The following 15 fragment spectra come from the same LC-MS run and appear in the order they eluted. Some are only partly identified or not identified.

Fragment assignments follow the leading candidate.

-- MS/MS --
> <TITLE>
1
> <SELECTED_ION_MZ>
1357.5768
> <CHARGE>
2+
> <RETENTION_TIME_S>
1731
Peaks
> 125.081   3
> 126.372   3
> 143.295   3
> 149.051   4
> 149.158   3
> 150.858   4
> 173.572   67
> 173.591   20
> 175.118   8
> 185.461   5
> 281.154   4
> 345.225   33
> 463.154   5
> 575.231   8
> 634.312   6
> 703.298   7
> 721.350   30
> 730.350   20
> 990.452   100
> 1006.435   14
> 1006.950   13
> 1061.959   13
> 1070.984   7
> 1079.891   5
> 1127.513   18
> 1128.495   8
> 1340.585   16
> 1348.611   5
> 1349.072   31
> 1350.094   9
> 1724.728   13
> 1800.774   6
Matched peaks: {"y10": 990.452, "y3": 345.225, "precursor-17^2+": 1349.072, "y7": 721.350, "y11": 1127.513, "y19^2+": 1006.435, "y20-17^2+": 1061.959, "b16": 1724.728, "b6": 575.231, "y1": 175.118, "b7": 703.298, "y6": 634.312}
Call: GAESTEQPDNSNQTQHPGDSSSDGLR [0.90]

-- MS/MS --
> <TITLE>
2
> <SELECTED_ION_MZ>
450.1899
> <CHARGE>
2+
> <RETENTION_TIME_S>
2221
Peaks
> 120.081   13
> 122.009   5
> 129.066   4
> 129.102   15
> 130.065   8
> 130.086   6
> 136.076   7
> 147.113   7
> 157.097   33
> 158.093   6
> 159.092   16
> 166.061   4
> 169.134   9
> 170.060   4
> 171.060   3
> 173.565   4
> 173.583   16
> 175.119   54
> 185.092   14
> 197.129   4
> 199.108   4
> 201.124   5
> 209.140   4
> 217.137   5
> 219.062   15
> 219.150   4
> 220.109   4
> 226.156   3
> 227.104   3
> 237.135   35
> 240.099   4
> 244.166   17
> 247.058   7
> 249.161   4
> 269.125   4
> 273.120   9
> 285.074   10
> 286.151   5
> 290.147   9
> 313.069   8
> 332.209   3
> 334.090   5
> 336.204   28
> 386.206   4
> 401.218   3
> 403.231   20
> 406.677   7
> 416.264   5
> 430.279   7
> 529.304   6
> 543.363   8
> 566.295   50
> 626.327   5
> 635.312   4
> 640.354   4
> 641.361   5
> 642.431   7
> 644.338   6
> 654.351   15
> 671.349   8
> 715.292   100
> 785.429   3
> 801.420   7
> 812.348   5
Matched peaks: {"y5": 715.292, "y1": 175.119, "y4": 566.295, "a2": 157.097, "y3": 403.231, "PC[Methylthio]-28 internal": 219.062, "b2": 185.092, "C[Methylthio]Y-28 internal": 285.074, "y2-17": 273.120, "y2": 290.147, "C[Methylthio]Y internal": 313.069, "y6^2+": 406.677, "imm Y": 136.076, "PC[Methylthio] internal": 247.058, "y1-17": 158.093, "y6": 812.348, "b3": 334.090, "y3-17": 386.206}
Call: SPC[Methylthio]YIDR [0.99]

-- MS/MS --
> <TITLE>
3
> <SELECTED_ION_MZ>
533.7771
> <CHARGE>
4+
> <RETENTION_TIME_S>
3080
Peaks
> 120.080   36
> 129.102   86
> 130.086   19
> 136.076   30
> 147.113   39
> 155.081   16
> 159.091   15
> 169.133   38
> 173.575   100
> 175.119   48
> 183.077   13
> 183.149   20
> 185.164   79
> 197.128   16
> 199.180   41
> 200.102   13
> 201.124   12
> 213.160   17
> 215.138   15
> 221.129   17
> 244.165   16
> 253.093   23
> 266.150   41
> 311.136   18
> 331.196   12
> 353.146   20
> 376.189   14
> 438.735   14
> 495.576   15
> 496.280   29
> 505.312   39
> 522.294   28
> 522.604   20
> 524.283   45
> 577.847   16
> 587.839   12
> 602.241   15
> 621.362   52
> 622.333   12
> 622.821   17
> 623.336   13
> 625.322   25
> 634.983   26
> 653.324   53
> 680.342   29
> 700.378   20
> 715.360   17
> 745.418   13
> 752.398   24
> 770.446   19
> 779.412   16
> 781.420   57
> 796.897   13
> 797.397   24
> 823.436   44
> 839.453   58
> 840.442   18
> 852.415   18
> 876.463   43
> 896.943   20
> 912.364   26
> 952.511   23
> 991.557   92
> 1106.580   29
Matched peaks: {"y8": 991.557, "a2": 185.164, "y6": 781.420, "y5": 653.324, "y1": 175.119, "y4": 524.283, "imm Y": 136.076, "y8^2+": 496.280, "y9": 1106.580, "y12^2+ M+1": 797.397, "y13-17^2+": 852.415, "y11^2+": 715.360, "b2": 213.160, "imm W": 159.091, "y12^2+": 796.897}
Call: LVQAQYWHDPIKESVYR [0.99]

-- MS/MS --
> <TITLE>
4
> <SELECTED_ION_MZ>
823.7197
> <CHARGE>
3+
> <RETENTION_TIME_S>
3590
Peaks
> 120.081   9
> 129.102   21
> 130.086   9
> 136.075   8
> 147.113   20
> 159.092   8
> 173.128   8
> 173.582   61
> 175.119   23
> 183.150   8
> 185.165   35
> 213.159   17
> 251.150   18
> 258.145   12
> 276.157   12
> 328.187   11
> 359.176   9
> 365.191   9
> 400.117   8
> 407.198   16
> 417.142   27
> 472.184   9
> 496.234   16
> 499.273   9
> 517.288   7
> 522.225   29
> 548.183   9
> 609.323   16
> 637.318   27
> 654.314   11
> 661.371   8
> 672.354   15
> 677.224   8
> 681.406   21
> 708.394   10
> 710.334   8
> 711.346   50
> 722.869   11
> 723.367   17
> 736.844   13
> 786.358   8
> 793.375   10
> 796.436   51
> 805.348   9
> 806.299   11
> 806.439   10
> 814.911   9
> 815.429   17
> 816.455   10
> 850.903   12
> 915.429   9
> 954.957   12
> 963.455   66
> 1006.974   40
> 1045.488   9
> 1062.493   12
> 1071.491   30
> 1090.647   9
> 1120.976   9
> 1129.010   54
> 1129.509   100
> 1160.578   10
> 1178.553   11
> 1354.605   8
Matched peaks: {"y19^2+ M+1": 1129.509, "y16^2+": 963.455, "y19^2+": 1129.010, "y17^2+": 1006.974, "a2": 185.165, "y18^2+": 1071.491, "y1": 175.119, "b2": 213.159, "y12^2+": 736.844, "y16-17^2+": 954.957, "y18-18^2+": 1062.493, "y20^2+": 1178.553, "b3": 328.187, "y13^2+": 793.375, "imm F": 120.081, "y4-18": 499.273, "imm Y": 136.075, "y11-17": 1354.605, "y4": 517.288}
Call: LVDESPENLTFYSENVDRADR [0.90]

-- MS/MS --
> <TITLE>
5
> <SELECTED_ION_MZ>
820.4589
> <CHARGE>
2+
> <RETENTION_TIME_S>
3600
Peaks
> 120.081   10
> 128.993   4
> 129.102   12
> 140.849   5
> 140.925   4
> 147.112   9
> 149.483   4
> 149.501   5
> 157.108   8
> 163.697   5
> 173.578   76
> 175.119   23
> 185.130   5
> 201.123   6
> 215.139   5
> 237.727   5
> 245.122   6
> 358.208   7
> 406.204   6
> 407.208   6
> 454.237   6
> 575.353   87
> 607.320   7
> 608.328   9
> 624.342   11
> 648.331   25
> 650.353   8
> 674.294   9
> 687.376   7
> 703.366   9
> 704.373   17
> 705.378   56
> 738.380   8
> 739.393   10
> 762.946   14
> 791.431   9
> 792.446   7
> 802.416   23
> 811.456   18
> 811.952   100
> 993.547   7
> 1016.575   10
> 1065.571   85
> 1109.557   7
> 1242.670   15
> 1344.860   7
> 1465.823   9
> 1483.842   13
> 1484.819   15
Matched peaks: {"precursor-17^2+": 811.952, "y5": 575.353, "b10": 1065.571, "y13-17^2+": 705.378, "y1": 175.119, "precursor-18^2+": 811.456, "y11": 1242.670, "b6": 624.342, "y9": 1016.575, "y1-18": 157.108, "b6-17": 607.320, "y3-17": 358.208, "LS internal": 201.123, "y2-17": 245.122, "IA internal": 185.130}
Call: RGIAPENIVDLSLSR [0.90]

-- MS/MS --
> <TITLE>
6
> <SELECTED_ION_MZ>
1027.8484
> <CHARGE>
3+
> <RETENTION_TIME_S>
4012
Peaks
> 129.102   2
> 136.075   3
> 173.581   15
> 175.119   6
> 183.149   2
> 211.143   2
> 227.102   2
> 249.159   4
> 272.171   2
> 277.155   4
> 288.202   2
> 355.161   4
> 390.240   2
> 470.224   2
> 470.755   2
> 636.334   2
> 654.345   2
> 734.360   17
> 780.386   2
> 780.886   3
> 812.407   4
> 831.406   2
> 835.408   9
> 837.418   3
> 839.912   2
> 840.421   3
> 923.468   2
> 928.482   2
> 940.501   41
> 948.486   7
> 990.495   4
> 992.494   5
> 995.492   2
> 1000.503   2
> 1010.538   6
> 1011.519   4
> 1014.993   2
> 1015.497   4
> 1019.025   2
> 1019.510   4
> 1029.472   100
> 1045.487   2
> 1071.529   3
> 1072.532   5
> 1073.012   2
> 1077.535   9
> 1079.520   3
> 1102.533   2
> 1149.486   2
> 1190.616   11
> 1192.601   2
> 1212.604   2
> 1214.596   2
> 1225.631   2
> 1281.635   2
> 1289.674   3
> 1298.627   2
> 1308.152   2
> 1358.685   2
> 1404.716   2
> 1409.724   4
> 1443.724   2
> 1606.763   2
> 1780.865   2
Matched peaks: {"y7": 940.501, "y12": 1409.724, "b20^2+": 1071.529, "b13-17": 1404.716, "y7-17": 923.468, "y1-18": 129.102, "y7^2+": 470.755, "y21^2+": 1214.596, "b6": 654.345, "b2": 211.143, "b6-18": 636.334, "a2": 183.149}
Call: IPEQSVLLLHAC[Methylthio]AHNPTGVDPRPEQWK [0.60]

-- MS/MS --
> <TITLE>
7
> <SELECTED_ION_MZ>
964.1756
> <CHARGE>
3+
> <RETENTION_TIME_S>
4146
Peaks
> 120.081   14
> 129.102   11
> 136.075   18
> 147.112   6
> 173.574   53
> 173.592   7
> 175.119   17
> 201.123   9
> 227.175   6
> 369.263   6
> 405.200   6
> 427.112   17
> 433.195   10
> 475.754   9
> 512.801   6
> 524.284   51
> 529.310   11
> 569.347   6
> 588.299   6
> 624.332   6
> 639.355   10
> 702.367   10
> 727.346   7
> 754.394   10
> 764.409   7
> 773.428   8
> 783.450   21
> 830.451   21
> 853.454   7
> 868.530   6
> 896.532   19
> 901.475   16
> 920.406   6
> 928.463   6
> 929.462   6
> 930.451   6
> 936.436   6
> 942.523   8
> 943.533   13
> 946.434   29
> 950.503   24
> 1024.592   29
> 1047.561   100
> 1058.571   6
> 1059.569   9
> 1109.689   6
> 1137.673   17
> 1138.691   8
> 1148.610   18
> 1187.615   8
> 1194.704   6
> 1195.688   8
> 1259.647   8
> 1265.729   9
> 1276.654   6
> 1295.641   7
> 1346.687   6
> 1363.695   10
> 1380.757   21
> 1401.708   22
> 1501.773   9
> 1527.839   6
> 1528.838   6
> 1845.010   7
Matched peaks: {"y9": 1047.561, "y9^2+": 524.284, "b10": 1024.592, "y8": 950.503, "b14": 1380.757, "b8": 783.450, "b9": 896.532, "y10": 1148.610, "b11": 1137.673, "y1": 175.119, "b2-17^2+": 120.081, "y6": 754.394, "y5": 639.355, "y12": 1363.695, "y8^2+": 475.754, "LS internal": 201.123, "b13": 1265.729, "y11-17": 1259.647, "b15^2+": 764.409, "y7": 853.454, "b10^2+": 512.801, "b11^2+": 569.347, "b15 M+1": 1528.838, "y11": 1276.654, "b12": 1194.704, "y12-17": 1346.687, "b3": 369.263, "b15": 1527.839}
Call: RVLSQAGALQLGADFSQTPPVDDVLHR [0.99]

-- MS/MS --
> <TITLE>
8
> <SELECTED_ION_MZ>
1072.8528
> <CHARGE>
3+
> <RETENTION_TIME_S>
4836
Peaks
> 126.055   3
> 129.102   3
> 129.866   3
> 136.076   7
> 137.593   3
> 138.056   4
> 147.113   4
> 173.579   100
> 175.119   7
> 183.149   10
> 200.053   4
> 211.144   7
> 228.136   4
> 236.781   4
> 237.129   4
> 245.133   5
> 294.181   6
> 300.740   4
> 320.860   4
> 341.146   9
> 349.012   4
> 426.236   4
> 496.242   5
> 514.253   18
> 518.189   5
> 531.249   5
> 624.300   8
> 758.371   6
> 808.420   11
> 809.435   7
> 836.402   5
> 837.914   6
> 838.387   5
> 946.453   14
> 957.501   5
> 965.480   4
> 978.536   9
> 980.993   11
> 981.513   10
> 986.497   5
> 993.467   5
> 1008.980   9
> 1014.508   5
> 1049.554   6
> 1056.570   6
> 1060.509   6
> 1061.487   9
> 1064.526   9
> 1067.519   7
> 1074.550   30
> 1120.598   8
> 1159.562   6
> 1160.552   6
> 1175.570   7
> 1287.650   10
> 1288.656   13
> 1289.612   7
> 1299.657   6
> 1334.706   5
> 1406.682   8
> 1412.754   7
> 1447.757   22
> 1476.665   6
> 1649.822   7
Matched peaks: {"y8": 946.453, "b11 M+1": 1288.656, "b11": 1287.650, "b9": 1061.487, "b5": 624.300, "b21-18^2+": 1175.570, "y1": 175.119, "y9": 1060.509, "y10": 1159.562, "y13": 1476.665, "y26^3+": 986.497, "b9^2+": 531.249}
Call: MQHLNPDPQLIPDQITTDVNPEC[Methylthio]LVSPR [0.90]

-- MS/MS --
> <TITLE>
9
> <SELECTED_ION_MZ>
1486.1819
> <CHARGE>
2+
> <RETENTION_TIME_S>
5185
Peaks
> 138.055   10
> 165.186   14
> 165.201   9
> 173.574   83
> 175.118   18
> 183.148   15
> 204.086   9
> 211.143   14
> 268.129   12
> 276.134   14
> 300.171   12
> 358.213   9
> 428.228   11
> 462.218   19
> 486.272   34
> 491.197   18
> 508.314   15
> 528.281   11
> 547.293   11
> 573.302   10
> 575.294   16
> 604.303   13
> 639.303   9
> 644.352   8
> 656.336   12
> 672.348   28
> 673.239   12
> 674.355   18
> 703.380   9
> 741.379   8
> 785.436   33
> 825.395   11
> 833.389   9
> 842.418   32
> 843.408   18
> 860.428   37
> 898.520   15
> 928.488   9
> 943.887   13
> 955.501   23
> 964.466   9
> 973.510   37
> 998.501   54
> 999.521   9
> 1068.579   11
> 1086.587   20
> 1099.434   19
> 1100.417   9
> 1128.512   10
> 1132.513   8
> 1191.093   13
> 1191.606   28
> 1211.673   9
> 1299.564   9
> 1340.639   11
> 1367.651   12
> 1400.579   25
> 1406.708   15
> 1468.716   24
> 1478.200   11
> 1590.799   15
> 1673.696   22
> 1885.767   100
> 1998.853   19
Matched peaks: {"y17": 1885.767, "b7": 860.428, "b8": 973.510, "PIFQ internal": 486.272, "PIFQWL internal": 785.436, "b7-18": 842.418, "PIFQW internal": 672.348, "y12": 1400.579, "b8-18": 955.501, "y15": 1673.696, "b9": 1086.587, "y9": 1099.434, "y18": 1998.853, "y1": 175.118, "b7-17": 843.408, "b6": 674.355, "IFQW internal": 575.294, "y5": 673.239, "b6-18": 656.336, "b3-18": 268.129, "QWL internal": 428.228, "b5-18": 528.281, "b9-18": 1068.579, "y11": 1299.564, "PIF internal": 358.213}
Call: TSPIFQWLIPDSADTTVTSTHC[Methylthio]AYDR [0.90]

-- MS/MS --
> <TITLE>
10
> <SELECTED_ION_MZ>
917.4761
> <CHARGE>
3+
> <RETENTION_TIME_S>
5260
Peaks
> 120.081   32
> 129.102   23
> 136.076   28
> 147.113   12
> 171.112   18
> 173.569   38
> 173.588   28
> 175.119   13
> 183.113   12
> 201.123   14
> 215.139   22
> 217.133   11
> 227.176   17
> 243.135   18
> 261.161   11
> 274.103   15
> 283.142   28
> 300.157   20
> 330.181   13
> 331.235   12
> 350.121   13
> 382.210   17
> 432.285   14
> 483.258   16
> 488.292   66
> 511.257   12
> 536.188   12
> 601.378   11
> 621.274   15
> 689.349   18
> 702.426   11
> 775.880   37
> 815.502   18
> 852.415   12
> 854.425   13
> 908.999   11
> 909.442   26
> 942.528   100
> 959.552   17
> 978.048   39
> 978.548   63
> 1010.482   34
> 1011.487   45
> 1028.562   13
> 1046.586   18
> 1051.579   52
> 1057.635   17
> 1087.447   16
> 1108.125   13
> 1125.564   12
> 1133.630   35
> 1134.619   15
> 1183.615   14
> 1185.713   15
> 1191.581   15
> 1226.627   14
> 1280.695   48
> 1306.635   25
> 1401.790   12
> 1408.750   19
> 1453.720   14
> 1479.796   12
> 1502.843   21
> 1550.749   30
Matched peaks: {"y18^2+": 942.528, "y19^2+ M+1": 978.548, "y20^2+": 1051.579, "y19^2+": 978.048, "imm F": 120.081, "PAN internal": 283.142, "y1-18": 129.102, "y14": 1502.843, "b3": 300.157, "b2": 171.112, "y8": 815.502, "y10": 1057.635, "PANV internal": 382.210, "PANVT internal": 483.258, "GES internal": 274.103, "y11": 1185.713, "y4": 432.285, "y2-17": 201.123, "y21^2+": 1108.125, "SC[Methylthio]I internal": 350.121, "y13": 1401.790, "y1": 147.113, "y3": 331.235, "b5": 536.188}
Call: LGESC[Methylthio]IFAPANVTSEKEIQAALTLAK [0.99]

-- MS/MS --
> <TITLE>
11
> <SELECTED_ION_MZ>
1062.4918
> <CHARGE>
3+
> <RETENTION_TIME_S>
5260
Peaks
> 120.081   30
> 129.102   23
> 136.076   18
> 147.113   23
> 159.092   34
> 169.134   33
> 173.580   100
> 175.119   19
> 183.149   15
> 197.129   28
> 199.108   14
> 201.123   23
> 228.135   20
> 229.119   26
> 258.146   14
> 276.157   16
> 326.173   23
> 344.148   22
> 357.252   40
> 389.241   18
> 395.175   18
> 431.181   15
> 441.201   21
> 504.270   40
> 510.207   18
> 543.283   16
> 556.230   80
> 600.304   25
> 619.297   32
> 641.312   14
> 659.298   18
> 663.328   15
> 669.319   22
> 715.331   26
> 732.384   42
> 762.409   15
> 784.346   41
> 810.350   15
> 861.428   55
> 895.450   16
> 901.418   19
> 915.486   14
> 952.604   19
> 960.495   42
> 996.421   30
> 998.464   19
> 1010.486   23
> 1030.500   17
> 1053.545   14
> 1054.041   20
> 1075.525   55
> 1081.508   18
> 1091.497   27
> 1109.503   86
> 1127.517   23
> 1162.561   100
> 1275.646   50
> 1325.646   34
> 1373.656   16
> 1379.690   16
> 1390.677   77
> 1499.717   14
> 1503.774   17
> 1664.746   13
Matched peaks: {"y10": 1162.561, "b10-18": 1109.503, "PVEDD internal": 556.230, "y12": 1390.677, "y7": 861.428, "y9": 1075.525, "y11": 1275.646, "y6": 732.384, "y8": 960.495, "b14^2+": 784.346, "y4": 504.270, "imm W": 159.092, "PV-28 internal": 169.134, "y5": 619.297, "b9-18": 996.421, "PV internal": 197.129, "VE internal": 229.119, "b10": 1127.517, "y1-18": 129.102, "LS internal": 201.123, "y1": 147.113, "PVE internal": 326.173, "VED internal": 344.148, "PVEDDI internal": 669.319, "PVED internal": 441.201, "b4-18": 510.207, "y3": 389.241, "b3-18": 395.175, "y13": 1503.774, "y12-17": 1373.656, "y2": 276.157, "DLSD internal": 431.181, "b7-18": 810.350, "y2-18": 258.146, "a2": 199.108, "b15-18": 1664.746}
Call: EPWDGKDGELPVEDDIDLSDVELDDLEK [0.99]

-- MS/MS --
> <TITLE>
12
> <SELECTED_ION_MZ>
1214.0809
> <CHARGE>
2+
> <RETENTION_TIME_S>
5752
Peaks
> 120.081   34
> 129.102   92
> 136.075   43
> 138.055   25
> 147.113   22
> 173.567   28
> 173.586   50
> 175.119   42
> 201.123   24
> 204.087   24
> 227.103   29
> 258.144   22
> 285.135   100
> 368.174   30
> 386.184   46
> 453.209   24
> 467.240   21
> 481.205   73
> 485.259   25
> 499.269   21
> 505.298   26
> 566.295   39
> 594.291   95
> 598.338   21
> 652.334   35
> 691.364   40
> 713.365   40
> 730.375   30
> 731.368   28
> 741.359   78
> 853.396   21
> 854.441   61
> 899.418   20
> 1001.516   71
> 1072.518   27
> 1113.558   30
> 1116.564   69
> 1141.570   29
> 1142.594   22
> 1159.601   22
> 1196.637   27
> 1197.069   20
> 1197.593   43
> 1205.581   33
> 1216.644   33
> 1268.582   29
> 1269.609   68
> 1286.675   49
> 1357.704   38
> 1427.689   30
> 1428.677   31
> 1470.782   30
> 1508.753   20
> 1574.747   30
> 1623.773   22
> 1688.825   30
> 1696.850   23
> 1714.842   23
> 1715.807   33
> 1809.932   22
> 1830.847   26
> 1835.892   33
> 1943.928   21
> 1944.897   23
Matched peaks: {"b2": 285.135, "y1-18": 129.102, "b3": 386.184, "y6": 691.364, "b6": 713.365, "imm F": 120.081, "precursor-17^2+": 1205.581, "b3-18": 368.174, "y4": 505.298, "b4": 485.259, "y1": 147.113, "y2-18": 258.144, "b5": 598.338, "b4-18": 467.240, "b8": 899.418}
Call: FHTVIDGEC[Methylthio]SEIFLVADKTEK [0.90]

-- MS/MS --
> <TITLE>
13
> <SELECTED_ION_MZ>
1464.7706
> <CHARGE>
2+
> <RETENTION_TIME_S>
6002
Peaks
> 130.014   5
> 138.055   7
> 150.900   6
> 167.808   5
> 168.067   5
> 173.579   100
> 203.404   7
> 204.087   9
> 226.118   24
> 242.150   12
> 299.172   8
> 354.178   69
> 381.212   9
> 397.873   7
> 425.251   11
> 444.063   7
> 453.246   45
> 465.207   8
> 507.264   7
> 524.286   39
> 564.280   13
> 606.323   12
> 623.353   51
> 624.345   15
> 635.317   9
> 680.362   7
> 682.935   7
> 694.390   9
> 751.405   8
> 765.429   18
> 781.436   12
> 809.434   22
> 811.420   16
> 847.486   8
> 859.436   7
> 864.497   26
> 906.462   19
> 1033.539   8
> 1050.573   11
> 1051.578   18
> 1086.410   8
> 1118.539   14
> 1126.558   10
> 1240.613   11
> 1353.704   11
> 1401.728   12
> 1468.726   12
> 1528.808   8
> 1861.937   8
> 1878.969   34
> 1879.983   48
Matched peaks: {"QPQ internal": 354.178, "PQQVAV internal": 623.353, "y17 M+1": 1879.983, "PQQV internal": 453.246, "PQQVA internal": 524.286, "y17": 1878.969, "b8": 864.497, "b7": 765.429, "y7": 811.420, "b2": 242.150, "y13": 1468.726, "b9": 1050.573, "y11": 1240.613, "y12": 1353.704, "y10": 1126.558, "y3": 381.212, "b6": 694.390, "QVA internal": 299.172, "y17-17": 1861.937, "b9-17": 1033.539}
Call: IQPQQVAVWPTLVDINSLDSLTEAYK [0.90]

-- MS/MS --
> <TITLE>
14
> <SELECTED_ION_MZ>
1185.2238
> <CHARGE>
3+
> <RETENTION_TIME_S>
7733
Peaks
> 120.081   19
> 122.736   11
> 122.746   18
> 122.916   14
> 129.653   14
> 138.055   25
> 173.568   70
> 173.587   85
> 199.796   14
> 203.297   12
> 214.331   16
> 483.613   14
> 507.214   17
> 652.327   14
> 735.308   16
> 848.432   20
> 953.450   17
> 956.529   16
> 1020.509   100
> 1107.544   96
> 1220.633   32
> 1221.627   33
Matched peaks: {"y9": 1020.509, "y10": 1107.544, "y11 M+1": 1221.627, "y11": 1220.633, "imm F": 120.081, "b4": 507.214}
Call: TQNYMQELM[Oxidation]ENAVFTFEQLLSPYLQGEASR [0.40]; else TQNYM[Oxidation]QELMENAVFTFEQLLSPYLQGEASR [0.20]

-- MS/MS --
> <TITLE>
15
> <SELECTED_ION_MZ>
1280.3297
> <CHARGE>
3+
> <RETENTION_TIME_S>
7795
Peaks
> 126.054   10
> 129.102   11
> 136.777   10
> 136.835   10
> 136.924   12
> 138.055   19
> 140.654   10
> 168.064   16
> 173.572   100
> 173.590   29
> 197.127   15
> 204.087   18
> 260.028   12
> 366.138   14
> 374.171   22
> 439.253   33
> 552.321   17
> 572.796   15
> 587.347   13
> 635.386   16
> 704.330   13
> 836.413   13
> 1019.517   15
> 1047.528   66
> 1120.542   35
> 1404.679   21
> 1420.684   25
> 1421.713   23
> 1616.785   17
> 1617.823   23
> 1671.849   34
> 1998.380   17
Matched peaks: {"b9": 1047.528, "y10": 1120.542, "y16": 1671.849, "PVLE internal": 439.253, "b12": 1420.684, "PFE internal": 374.171, "y13": 1404.679, "b14": 1616.785, "b18-17^2+": 1019.517, "b10^2+": 572.796, "y16^2+": 836.413, "b6": 704.330, "y1-18": 129.102}
Call: FGIRDDMVLPFEPVPVLEIPGIGNLPAVTVC[Methylthio]DELK [0.60]

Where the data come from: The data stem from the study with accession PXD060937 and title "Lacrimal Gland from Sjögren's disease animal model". Species sampled: Mus musculus. Experimental condition: material: lacrimal gland; strain: BALB/c; health: healthy control; time: 38 weeks of age; extract: urea lysate, S-Trap tryptic digest. Digestion protease: trypsin. MS instrument: Orbitrap Fusion ETD | fragmentation: HCD.